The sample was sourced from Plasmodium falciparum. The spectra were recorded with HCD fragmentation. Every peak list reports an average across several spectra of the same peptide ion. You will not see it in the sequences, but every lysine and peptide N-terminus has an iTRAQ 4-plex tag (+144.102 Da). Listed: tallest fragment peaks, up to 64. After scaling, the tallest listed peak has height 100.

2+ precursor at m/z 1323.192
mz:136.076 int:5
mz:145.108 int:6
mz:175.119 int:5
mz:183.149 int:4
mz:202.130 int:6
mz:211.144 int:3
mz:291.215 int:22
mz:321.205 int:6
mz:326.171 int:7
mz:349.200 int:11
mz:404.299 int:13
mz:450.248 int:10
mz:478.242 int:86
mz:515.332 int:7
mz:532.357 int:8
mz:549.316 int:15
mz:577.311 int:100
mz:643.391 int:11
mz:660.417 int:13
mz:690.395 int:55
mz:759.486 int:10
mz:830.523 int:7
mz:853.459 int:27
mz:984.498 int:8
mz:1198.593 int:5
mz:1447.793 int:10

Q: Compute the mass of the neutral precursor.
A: Subtract 1.00728 from the m/z and multiply the result by 2: 2644.369 Da.

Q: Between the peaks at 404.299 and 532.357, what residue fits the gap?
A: Gap 128.058: glutamine (Q), residue mass 128.059.

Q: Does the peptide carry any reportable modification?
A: No, there is none to report.

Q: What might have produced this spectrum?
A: GFEVIYMVDPIDEYAVQQLK
Confidence in the match: 99%

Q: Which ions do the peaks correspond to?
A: 291.215 -> y1 +K | 404.299 -> y2 +L | 532.357 -> y3 +Q | 660.417 -> y4 +Q | 759.486 -> y5 +V | 830.523 -> y6 +A | 1447.793 -> y11 | 202.130 -> b1 +G | 349.200 -> b2 +F | 478.242 -> b3 +E | 577.311 -> b4 +V | 690.395 -> b5 +I | 853.459 -> b6 +Y | 984.498 -> b7 +M | 1198.593 -> b9 +VD | 515.332 -> y3-NH3 | 643.391 -> y4-NH3 | 321.205 -> a2 | 450.248 -> a3 | 549.316 -> a4 | 183.149 -> PI-CO internal | 211.144 -> PI internal | 326.171 -> DPI internal | 136.076 -> imm(Y) | 145.108 -> whole tag

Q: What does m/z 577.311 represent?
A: The peak at m/z 577.311 is b4: the first 4 residues (GFEV), charge 1+.